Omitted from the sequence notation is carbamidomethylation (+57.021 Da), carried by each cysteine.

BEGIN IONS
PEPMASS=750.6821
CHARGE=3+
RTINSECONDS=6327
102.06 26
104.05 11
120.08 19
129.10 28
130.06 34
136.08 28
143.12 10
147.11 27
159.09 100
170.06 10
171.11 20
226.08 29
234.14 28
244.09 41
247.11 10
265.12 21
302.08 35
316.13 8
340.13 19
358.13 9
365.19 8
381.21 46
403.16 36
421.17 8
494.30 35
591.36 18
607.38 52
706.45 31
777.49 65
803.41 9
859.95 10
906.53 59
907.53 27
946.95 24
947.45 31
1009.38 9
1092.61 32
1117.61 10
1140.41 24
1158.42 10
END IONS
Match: ENNPTCHSSMWEAVLLFSK
Probability correct: 99%
Modified residues: only the fixed ones; Formula: C98H148N26O31S2; Precursor error: -0.0 ppm; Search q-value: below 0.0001; Neutral mass: 2249.024 Da; Residues whose order the peaks leave open: E1-N2, P4-M10
Labelled peaks:
159.09  Imm-W
777.49  y7
906.53  y8
607.38  y5
381.21  y3
244.09  b2
494.30  y4
1092.61  y9
947.45  y16^2 13C
706.45  y6
226.08  b2-18
234.14  y2
129.10  y1-18
147.11  y1
102.06  a1
946.95  y16^2
1140.41  b10-18
171.11  AV internal
340.13  b3-18
120.08  Imm-F
104.05  Imm-M
143.12  AV-28 internal
1158.42  b10
358.13  b3
1009.38  b9-18
316.13  WE internal

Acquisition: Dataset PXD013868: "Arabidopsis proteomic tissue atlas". Biological source: Arabidopsis thaliana. Conditions of this sample: strain: Columbia-0; genotype: wild type. Proteins were subjected to digestion with trypsin. The instrument was Q Exactive HF, and the fragmentation method was HCD.